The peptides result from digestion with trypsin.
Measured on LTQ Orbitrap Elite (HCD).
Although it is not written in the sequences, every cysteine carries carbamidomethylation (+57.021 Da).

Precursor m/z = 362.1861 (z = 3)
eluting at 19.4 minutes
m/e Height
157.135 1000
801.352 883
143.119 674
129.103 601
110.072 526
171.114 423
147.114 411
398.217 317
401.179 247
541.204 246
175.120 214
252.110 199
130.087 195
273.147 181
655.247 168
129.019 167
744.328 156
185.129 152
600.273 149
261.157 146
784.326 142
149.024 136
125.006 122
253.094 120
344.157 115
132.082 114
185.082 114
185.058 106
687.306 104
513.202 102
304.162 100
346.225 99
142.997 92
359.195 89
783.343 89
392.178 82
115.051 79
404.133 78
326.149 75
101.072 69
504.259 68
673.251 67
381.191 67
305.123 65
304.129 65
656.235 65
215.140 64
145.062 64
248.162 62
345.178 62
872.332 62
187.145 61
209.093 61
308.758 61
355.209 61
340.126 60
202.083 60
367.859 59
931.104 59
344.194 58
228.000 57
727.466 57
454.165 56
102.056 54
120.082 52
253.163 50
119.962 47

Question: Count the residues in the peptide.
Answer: The peptide has 11 residues.

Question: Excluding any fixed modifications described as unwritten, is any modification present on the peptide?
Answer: No modifications to list.

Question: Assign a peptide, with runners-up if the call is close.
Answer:
1. VAIGGSSDHNK: very high, 99%

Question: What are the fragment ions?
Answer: imm. H = 110.072, internal GG = 115.051, y1-H2O = 129.103, y1-NH3 = 130.087, a2 = 143.119, internal GS = 145.062, y1 = 147.114, internal AI-CO = 157.135, b2 = 171.114, internal AI = 185.129, internal GGS = 202.083, internal HN = 252.110, internal DH = 253.094, y2 = 261.157, internal SDH = 340.126, y6++ = 344.157, y3-NH3 = 381.191, y8-H2O++ = 392.178, y3 = 398.217, y8++ = 401.179, y5 = 600.273, y6 = 687.306, y7 = 744.328, y8-H2O = 783.343, y8-NH3 = 784.326, y8 = 801.352

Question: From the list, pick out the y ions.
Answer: y1, y2, y3, y5, y6, y7 and y8.

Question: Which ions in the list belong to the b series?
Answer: b2.